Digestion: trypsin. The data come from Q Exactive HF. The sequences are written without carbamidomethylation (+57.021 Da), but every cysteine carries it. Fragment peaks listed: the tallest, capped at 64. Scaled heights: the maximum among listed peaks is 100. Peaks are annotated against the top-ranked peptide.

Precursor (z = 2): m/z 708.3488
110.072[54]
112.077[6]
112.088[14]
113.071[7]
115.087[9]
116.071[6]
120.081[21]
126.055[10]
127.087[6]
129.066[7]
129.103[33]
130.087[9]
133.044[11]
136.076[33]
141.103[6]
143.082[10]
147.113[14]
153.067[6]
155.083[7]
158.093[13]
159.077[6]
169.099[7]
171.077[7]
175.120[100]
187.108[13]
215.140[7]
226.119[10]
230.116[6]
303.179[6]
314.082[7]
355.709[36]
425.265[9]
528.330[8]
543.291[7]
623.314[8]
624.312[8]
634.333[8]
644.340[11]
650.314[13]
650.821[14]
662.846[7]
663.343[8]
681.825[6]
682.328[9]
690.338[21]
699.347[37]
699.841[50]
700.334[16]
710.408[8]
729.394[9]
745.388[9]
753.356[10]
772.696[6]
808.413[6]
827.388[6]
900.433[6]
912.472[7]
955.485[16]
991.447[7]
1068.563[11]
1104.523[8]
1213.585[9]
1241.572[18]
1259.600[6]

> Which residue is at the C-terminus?
That is arginine (R).

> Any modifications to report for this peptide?
Yes, it carries acetylation on the N-terminus.

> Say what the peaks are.
110.07 is immonium H | 112.09 is immonium R-NH3 | 120.08 is immonium F | 133.04 is immonium C(cam) | 143.08 is a1 | 158.09 is y1-NH3 | 171.08 is b1 | 175.12 is y1 | 314.08 is b2-NH3 | 355.71 is y5²⁺ | 425.27 is y3 | 543.29 is y8²⁺ | 623.31 is y9²⁺ | 699.35 is p-H2O²⁺ | 699.84 is p-NH3²⁺ | 710.41 is y5 | 808.41 is y6-NH3 | 955.49 is y7-NH3 | 991.45 is b7 | 1068.56 is y8-NH3 | 1104.52 is b8 | 1213.59 is a9 | 1241.57 is b9

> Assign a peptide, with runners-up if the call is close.
(ac)-QCIFDRELHR
Estimated confidence: 85%
Could also be: none of these [15%]

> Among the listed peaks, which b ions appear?
b1, b7, b8 and b9.

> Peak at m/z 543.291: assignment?
The signal at m/z 543.291 corresponds to y8²⁺, namely the last 8 residues (IFDRELHR), charge 2+.

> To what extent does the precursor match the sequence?
The error is +3.9 ppm relative to the theoretical m/z of 708.3461.